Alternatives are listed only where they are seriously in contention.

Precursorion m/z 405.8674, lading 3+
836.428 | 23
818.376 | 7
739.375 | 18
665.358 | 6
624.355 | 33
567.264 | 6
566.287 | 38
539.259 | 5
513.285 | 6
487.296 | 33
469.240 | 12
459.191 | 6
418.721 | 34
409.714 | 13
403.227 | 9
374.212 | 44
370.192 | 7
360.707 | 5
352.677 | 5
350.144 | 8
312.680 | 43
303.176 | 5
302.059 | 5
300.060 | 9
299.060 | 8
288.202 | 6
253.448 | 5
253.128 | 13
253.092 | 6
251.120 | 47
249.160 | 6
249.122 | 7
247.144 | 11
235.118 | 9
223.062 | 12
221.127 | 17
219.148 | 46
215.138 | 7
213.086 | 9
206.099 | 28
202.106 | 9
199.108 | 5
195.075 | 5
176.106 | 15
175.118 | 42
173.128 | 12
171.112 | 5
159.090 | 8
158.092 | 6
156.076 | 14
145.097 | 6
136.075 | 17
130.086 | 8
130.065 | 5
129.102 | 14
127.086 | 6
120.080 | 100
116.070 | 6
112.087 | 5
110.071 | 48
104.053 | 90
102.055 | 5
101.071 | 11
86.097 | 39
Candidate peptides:
1. MFTPDHLAQR [almost certain, 99%]
Modified residues: none | Chemical formula: C53H82N16O15S | Calculated mass: 1214.5866 Da | Precursor mass error: -5.1 ppm | Intensity explained: 65% | Backbone bonds with an ion: 8 of 9 | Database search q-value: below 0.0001 | Organism: Nitrospira moscoviensis | Precursor neutral mass: 1214.580 Da | Order taken from the database: M1-F2
Explained peaks: 120.080 (immonium F) | 104.053 (immonium M) | 110.071 (immonium H) | 251.120 (a2) | 374.212 (y3) | 312.680 (y5++) | 175.118 (y1) | 86.097 (immonium L/I) | 418.721 (y7++) | 624.355 (y5) | 487.296 (y4) | 836.428 (y7) | 739.375 (y6) | 221.127 (internal FT-CO) | 409.714 (y7-H2O++) | 469.240 (y8++) | 101.071 (immonium Q) | 213.086 (internal PD) | 350.144 (internal PDH) | 249.122 (internal FT) | 370.192 (y6++) | 253.092 (internal DH) | 158.092 (y1-NH3) | 171.112 (internal TP-CO) | 303.176 (y2) | 199.108 (internal TP) | 112.087 (immonium R-NH3)

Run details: Sample from Nitrospira moscoviensis. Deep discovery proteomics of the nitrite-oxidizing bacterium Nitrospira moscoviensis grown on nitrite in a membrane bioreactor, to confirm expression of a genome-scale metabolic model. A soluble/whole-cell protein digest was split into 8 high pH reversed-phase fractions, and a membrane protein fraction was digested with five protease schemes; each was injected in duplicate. Experimental condition: run type: fraction series; strain: M-1; genome: NZ_CP011801.1; material: cells; medium: NOB mineral salts medium with nitrite; setting: membrane bioreactor, steady state; extract: soluble protein fraction, high pH reversed-phase fractionated; fraction: high pH fraction 8. Enzymatic digestion was performed using trypsin. Instrument = Q Exactive.